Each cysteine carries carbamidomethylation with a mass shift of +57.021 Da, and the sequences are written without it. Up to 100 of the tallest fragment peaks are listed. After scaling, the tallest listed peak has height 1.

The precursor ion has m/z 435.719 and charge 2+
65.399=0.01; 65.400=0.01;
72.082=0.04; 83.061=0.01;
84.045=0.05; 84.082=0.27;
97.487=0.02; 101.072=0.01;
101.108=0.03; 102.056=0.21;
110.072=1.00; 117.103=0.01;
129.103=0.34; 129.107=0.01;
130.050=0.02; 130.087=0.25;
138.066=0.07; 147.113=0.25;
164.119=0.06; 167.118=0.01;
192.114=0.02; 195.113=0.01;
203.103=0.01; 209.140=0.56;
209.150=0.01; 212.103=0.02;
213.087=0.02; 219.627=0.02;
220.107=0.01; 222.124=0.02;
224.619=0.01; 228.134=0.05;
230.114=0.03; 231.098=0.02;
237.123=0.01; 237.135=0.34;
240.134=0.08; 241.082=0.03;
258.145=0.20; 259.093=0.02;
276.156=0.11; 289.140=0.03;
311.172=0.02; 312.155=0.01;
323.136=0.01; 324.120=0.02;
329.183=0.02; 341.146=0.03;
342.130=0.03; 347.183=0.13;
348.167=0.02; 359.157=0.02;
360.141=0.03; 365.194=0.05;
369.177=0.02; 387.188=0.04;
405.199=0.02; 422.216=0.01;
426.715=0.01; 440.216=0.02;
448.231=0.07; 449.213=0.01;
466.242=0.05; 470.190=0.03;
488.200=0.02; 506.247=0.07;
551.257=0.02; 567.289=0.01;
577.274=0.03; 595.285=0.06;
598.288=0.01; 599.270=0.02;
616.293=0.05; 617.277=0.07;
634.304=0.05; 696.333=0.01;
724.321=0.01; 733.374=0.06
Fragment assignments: {"147.113": "y1 +K", "276.156": "y2 +E", "405.199": "y3 +E", "506.247": "y4 +T", "634.304": "y5 +Q", "733.374": "y6 +V", "237.135": "b2 +HV", "365.194": "b3 +Q", "466.242": "b4 +T", "595.285": "b5 +E", "724.321": "b6 +E", "129.103": "y1-H2O", "130.087": "y1-NH3", "258.145": "y2-H2O", "387.188": "y3-H2O", "616.293": "y5-H2O", "617.277": "y5-NH3", "347.183": "b3-H2O", "348.167": "b3-NH3", "448.231": "b4-H2O", "449.213": "b4-NH3", "224.619": "b4-H2O²⁺", "577.274": "b5-H2O", "289.140": "b5-H2O²⁺", "209.140": "a2", "567.289": "a5", "696.333": "a6", "426.715": "precursor-H2O²⁺", "203.103": "int. TE-CO", "212.103": "int. QT-H2O", "213.087": "int. TE-H2O", "228.134": "int. VQ", "230.114": "int. QT", "231.098": "int. TE", "241.082": "int. EE-H2O", "259.093": "int. EE", "311.172": "int. VQT-H2O", "329.183": "int. VQT", "341.146": "int. QTE-H2O", "342.130": "int. TEE-H2O", "359.157": "int. QTE", "360.141": "int. TEE", "488.200": "int. QTEE", "72.082": "imm(V)", "84.045": "imm(E-H2O)", "84.082": "imm(K-NH3)", "101.072": "imm(Q)", "101.108": "imm(K)", "102.056": "imm(E)", "110.072": "imm(H)"}
Match: HVQTEEK [0.99]
Modifications: none
Chemical formula: C36H59N11O14
Theoretical neutral mass: 869.4243 Da
Intensity explained: 89%
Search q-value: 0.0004
Order taken from the database: none

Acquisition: Recorded for this sample: organism: Montipora capitata; material: coral tissue and skeletal matrix. Digestion was done with trypsin. Spectra were acquired by HCD fragmentation; the instrument was Q Exactive.